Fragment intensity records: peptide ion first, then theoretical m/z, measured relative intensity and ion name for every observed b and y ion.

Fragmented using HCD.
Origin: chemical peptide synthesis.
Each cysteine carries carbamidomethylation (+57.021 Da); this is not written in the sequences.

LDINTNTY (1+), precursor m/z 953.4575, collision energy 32
182.081[100] = y1; 229.118[1000] = b2; 283.129[380] = y2; 342.202[430] = b3; 397.172[90] = y3; 456.245[460] = b4; 498.219[70] = y4; 557.293[470] = b5; 612.262[40] = y5; 671.336[100] = b6;
725.346[60] = y6; 772.384[80] = b7

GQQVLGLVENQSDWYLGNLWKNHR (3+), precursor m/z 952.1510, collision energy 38
175.119[600] = y1; 186.087[1000] = b2; 312.178[390] = y2; 314.146[980] = b3; 413.214[230] = b4; 426.221[420] = y3; 526.298[40] = b5; 554.316[370] = y4; 650.849[40] = y10++; 740.395[320] = y5;
743.889[40] = y11++; 853.479[180] = y6; 967.522[130] = y7; 1024.544[620] = y8; 1137.628[440] = y9; 1300.691[260] = y10; 1486.770[180] = y11; 1601.797[70] = y12; 1688.829[60] = y13

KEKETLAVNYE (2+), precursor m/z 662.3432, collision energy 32
148.060[220] = y1; 258.145[60] = b2; 311.124[1000] = y2; 386.240[80] = b3; 400.729[60] = b7++; 425.167[150] = y3; 450.263[120] = b8++; 507.285[240] = b9++; 515.282[70] = b4; 524.235[50] = y4;
616.330[100] = b5; 729.414[190] = b6; 800.451[400] = b7; 809.404[40] = y7; 899.520[440] = b8; 1013.563[410] = b9